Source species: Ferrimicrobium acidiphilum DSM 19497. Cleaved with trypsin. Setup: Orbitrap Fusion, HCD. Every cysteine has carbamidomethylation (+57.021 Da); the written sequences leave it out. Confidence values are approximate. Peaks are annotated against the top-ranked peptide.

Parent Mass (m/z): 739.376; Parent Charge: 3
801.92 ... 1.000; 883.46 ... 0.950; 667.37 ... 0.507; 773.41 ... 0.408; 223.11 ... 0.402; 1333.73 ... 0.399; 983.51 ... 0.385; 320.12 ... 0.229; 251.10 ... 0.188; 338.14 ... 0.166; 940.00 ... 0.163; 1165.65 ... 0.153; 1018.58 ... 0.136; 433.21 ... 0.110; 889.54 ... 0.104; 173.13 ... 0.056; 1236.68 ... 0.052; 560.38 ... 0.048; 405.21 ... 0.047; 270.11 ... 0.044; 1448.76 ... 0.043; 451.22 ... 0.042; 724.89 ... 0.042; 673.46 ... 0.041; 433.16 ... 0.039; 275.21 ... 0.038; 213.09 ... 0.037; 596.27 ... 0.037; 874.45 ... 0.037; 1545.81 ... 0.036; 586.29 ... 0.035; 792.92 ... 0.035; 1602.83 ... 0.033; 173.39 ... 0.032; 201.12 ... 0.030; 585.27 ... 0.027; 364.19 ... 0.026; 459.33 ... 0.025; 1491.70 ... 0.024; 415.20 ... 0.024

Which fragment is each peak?
275.21 y2, 459.33 y4, 560.38 y5, 673.46 y6, 889.54 y8, 1018.58 y9, 1165.65 y10, 1236.68 y11, 1333.73 y12, 667.37 y12++, 1448.76 y13, 724.89 y13++, 1545.81 y14, 773.41 y14++, 1602.83 y15, 801.92 y15++, 883.46 y16++, 940.00 y17++, 983.51 y18++, 251.10 b2, 338.14 b3, 451.22 b4, 792.92 y15-H2O++, 874.45 y16-H2O++, 320.12 b3-H2O, 433.21 b4-H2O, 596.27 b5-H2O, 223.11 a2, 173.13 internal-SL-CO, 201.12 internal-SL, 213.09 internal-PD, 270.11 internal-GPD, 364.19 internal-YSL

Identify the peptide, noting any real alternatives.
SYSLYGPDPAFQ(deam)SEITALKK
Confidence in the match: high, 99%

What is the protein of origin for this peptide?
ATP-dependent zinc metalloprotease FtsH (ftsH1, A0A0D8FZ00), residues 110 to 129.

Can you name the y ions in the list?
y2, y4, y5, y6, y8, y9, y10, y11, y12, y13, y14, y15, y16, y17 and y18.

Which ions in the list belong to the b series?
b2, b3 and b4.